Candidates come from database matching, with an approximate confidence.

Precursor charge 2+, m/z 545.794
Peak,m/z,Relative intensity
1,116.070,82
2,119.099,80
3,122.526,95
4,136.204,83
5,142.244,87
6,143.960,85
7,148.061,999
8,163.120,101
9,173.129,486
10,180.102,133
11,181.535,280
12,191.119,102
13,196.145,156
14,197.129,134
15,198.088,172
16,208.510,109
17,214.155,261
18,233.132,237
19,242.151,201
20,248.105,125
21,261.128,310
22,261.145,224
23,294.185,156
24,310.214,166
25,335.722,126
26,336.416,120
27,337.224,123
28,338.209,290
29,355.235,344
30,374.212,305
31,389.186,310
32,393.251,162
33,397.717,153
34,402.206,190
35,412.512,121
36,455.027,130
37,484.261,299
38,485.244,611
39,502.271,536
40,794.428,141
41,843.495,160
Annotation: 148.061 -> y1; 261.145 -> y2; 242.151 -> b2; 355.235 -> b3; 502.271 -> b4; 337.224 -> b3-H2O; 338.209 -> b3-NH3; 484.261 -> b4-H2O; 485.244 -> b4-NH3; 214.155 -> a2; 233.132 -> internal LM(ox)-CO; 261.128 -> internal LM(ox); 374.212 -> internal LLM(ox); 389.186 -> internal M(ox)LQ
Matches:
- QLLM(ox)LQSLE: 0.99
Molecular formula: C47H83N11O16S | Intensity explained: 56% | Protein's organism: Mus musculus | Precursor neutral mass: 1089.573 Da

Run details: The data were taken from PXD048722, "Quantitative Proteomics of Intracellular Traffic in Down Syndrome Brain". Source organism: Mus musculus. Protease: trypsin. Acquisition instrument: Orbitrap Fusion.